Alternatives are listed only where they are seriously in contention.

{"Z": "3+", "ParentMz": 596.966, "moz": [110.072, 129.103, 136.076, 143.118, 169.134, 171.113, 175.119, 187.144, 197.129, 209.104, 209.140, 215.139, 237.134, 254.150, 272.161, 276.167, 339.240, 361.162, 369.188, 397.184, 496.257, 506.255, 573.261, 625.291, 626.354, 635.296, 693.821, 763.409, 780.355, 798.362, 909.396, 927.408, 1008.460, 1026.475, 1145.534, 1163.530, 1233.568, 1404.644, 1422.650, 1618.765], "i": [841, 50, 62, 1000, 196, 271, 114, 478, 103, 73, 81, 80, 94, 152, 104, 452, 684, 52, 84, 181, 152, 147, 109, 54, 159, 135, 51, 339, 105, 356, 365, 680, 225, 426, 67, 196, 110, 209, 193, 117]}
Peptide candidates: not identified
Precursor neutral mass: 1787.876 Da

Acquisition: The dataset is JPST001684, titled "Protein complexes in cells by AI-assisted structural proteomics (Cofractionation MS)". The analysed material came from Bacillus subtilis subsp. subtilis str. 168. Recorded for this sample: strain: 168. Digestion of the proteins employed trypsin. Acquisition instrument: Q Exactive.